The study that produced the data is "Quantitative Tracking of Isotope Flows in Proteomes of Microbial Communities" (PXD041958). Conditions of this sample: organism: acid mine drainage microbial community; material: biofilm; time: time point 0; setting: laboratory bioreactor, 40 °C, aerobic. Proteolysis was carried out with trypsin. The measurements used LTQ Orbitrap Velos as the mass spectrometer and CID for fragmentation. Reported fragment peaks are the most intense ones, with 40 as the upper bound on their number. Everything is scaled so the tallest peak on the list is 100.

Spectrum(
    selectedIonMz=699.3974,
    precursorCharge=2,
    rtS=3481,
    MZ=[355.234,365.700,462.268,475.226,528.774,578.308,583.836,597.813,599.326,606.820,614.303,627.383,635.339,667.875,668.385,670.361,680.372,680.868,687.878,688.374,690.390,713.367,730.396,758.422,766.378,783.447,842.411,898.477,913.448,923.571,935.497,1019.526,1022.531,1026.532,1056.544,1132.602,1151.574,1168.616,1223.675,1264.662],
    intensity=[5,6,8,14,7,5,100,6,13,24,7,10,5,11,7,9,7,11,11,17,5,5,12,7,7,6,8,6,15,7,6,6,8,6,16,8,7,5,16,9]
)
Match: VLAALAEVRGNQ(deam)R
Conf.: 85%
Elemental formula: C59H104N20O19
Calculated monoisotopic mass: 1396.7787 Da
Precursor error: +1.1 ppm
Intensity explained: 25%
Backbone bonds with an ion: 4 of 12
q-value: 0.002
Neutral mass: 1396.780 Da
Stretches of unproven order: V1-A4, L5-E7, V8-R9, G10-Q12
Fragment assignments: b(4) 355.234 | y(6)++ 365.700 | y(4) 475.226 | y(5)-NH3 614.303 | precursor-H2O++ 690.390 | y(6)-NH3 713.367 | y(6) 730.396 | y(7)-NH3 842.411 | y(8)-NH3 913.448 | b(9) 923.571 | y(9)-NH3 1026.532 | y(11)-NH3 1168.616 | b(12) 1223.675